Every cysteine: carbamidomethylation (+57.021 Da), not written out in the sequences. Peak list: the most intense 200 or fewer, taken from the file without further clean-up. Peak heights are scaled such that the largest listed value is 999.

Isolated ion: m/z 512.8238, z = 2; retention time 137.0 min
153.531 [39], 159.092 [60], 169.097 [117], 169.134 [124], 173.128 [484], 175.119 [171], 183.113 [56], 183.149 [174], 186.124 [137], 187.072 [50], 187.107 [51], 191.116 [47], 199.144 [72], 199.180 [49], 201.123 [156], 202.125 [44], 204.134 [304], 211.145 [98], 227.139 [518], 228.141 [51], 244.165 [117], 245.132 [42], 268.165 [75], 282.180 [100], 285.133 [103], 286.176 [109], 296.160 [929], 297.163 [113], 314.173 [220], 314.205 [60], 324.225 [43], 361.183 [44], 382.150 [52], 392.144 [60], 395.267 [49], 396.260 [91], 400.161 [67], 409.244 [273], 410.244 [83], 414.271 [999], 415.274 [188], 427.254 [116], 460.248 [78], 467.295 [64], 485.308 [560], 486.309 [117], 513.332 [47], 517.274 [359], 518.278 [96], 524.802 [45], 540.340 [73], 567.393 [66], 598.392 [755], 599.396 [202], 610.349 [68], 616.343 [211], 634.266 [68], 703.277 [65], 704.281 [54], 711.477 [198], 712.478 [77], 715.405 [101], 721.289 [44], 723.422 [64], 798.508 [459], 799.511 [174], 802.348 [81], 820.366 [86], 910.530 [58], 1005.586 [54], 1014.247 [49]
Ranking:
* [Formyl]-VVSLIAPIGK 0.85
Mods: formylation on the N-terminus
Formula: C48H85N11O13
Theoretical neutral mass: 1023.6328 Da
Explained intensity: 75%
Cleavages seen: 6 of 9
Source protein: Transcription termination factor Rho (rho, O67031)
Residues: 177-186
Observed mass: 1023.633 Da
Order not shown by the fragments: V1-V2, P7-I8, G9-K10
Interpreted peaks: 204.134 is y2; 414.271 is y4; 485.308 is y5; 598.392 is y6; 711.477 is y7; 798.508 is y8; 227.139 is b2; 314.173 is b3; 427.254 is b4; 540.340 is b5; 186.124 is y2-H2O; 187.107 is y2-NH3; 396.260 is y4-H2O; 296.160 is b3-H2O; 409.244 is b4-H2O; 199.144 is a2; 286.176 is a3; 169.097 is int(AP); 173.128 is int(SL-CO); 183.113 is int(SL-H2O); 183.149 is int(PI-CO); 201.123 is int(SL); 211.145 is int(PI); 268.165 is int(PIG); 282.180 is int(IAP); 314.205 is int(SLI); 395.267 is int(LIAP); 202.125 is int(SL) isotope; 228.141 is b2 isotope; 297.163 is b3-H2O isotope; 410.244 is b4-H2O isotope; 415.274 is y4 isotope; 486.309 is y5 isotope; 599.396 is y6 isotope; 712.478 is y7 isotope; 799.511 is y8 isotope

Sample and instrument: Biological source: Aquifex aeolicus. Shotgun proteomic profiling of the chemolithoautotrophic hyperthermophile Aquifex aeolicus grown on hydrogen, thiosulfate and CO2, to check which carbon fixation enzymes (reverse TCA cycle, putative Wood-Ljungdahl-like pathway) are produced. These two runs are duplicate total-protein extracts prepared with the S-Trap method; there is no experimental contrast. Sample details: strain: VF5; material: cells; medium: SME mineral medium with thiosulfate under H2/CO2; time: late exponential phase; extract: total protein extract (5% SDS), S-Trap digestion. Enzyme used for proteolysis: trypsin. Spectra from Q Exactive, fragmentation method HCD.